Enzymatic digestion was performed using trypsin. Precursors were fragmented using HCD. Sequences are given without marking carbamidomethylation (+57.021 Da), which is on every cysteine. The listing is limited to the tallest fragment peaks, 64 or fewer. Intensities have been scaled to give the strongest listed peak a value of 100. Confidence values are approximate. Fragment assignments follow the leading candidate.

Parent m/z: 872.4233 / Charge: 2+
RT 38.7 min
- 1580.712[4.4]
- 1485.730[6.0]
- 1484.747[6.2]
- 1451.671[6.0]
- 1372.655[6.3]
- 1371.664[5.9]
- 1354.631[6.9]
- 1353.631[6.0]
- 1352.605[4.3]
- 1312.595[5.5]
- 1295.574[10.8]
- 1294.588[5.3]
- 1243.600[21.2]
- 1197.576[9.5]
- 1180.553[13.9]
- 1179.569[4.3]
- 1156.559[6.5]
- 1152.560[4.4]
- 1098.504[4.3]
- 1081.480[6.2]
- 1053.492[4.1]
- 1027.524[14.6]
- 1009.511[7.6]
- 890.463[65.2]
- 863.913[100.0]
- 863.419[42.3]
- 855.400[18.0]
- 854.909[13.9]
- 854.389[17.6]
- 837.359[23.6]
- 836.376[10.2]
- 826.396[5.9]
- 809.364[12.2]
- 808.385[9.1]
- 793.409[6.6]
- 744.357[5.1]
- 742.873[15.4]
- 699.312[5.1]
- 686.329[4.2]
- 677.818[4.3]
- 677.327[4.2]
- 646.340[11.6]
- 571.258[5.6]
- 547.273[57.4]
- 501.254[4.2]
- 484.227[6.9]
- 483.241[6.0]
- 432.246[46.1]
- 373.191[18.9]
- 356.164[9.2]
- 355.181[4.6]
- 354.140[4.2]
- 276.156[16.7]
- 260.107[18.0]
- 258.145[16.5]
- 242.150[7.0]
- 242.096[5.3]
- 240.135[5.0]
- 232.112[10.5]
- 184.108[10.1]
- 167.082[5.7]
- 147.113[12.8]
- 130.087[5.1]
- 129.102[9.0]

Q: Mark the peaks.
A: 147.113 (y1 +K); 276.156 (y2 +E); 432.246 (y4 +GV); 547.273 (y5 +N[Deamidated]); 646.340 (y6 +V); 793.409 (y7 +F); 890.463 (y8 +P); 1027.524 (y9 +H); 1156.559 (y10 +E); 1243.600 (y11 +S); 1371.664 (y12 +Q); 686.329 (y12++); 1484.747 (y13 +L); 742.873 (y13++); 808.385 (y14++ +M); 260.107 (b2 +QM); 373.191 (b3 +L); 501.254 (b4 +Q); 854.389 (b7 +SEH); 1098.504 (b9 +PF); 1197.576 (b10 +V); 1312.595 (b11 +N[Deamidated]); 129.102 (y1-H2O); 130.087 (y1-NH3); 258.145 (y2-H2O); 1009.511 (y9-H2O); 1353.631 (y12-H2O); 1354.631 (y12-NH3); 677.327 (y12-H2O++); 677.818 (y12-NH3++); 242.096 (b2-H2O); 355.181 (b3-H2O); 356.164 (b3-NH3); 483.241 (b4-H2O); 484.227 (b4-NH3); 571.258 (b5-NH3); 699.312 (b6-H2O); 836.376 (b7-H2O); 837.359 (b7-NH3); 1081.480 (b9-NH3); 1179.569 (b10-H2O); 1180.553 (b10-NH3); 1294.588 (b11-H2O); 1295.574 (b11-NH3); 1352.605 (b12-NH3); 1451.671 (b13-NH3); 1580.712 (b14-NH3); 232.112 (a2); 863.419 (prec-H2O++); 863.913 (prec-NH3++); 242.150 (int(LQ)); 354.140 (int(SEH)); 855.400 (b7 M+1)

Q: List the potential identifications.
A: {"QMLQSEHPFVN[Deamidated]GVEK": 0.99}

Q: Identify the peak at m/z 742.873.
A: m/z 742.873 = y13++; the last 13 residues (LQSEHPFVNGVEK), charge 2+.

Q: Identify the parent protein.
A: Cerebellar degeneration-related protein 2 (CDR2, Q01850), residues 259 to 273.

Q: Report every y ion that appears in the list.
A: y1, y2, y4, y5, y6, y7, y8, y9, y10, y11, y12, y13 and y14.

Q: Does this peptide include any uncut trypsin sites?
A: None were missed.